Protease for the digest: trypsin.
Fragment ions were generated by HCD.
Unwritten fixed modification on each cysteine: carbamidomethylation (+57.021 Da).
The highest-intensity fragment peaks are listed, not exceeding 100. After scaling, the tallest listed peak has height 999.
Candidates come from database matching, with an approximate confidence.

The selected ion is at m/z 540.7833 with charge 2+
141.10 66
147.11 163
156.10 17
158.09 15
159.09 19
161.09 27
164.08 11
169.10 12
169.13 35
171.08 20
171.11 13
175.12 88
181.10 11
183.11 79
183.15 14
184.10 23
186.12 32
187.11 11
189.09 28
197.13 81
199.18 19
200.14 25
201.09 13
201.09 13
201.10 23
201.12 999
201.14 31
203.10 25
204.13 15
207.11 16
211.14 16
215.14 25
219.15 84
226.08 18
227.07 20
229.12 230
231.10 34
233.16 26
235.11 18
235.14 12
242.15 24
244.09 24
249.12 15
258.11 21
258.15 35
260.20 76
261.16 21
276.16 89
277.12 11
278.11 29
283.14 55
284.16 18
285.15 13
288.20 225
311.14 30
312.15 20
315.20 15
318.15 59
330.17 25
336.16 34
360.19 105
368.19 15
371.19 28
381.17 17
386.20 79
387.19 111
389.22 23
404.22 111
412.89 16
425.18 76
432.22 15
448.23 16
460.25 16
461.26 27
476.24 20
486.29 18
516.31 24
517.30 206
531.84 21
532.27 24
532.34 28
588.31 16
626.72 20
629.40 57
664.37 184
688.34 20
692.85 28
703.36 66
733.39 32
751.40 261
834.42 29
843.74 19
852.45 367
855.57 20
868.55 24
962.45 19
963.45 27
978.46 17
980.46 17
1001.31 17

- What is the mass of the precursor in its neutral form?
  1079.552 Da, from (m/z − 1.00728) × 2.

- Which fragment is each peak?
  {"y1": 147.11, "int(TS-CO)": 161.09, "int(TS-H2O)": 171.08, "int(TS)": 189.09, "int(LT-H2O)": 197.13, "a2": 201.12, "int(SF-CO)": 207.11, "int(LT)": 215.14, "b2": 229.12, "int(FL-CO)": 233.16, "int(SF)": 235.11, "int(LQ)": 242.15, "int(QE)": 258.11, "y2-H2O": 258.15, "int(FL)": 261.16, "y2": 276.16, "b3-H2O": 312.15, "int(TSF-H2O)": 318.15, "b3": 330.17, "int(TSF)": 336.16, "int(LQE)": 371.19, "y3-H2O": 386.20, "y3-NH3": 387.19, "int(FLQ)": 389.22, "y3": 404.22, "y4": 517.30, "parent-NH3^2": 532.27, "y5": 664.37, "y6-H2O": 733.39, "y6": 751.40, "y7": 852.45}

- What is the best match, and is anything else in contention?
  DLTSFLQEK [99%]

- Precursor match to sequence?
  m/z calculated: 540.7822. Resulting error: +2.0 ppm.

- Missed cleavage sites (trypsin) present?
  None were missed.

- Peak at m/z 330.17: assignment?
  The identity of the m/z 330.17 peak is b3: the first 3 residues (DLT), charge 1+.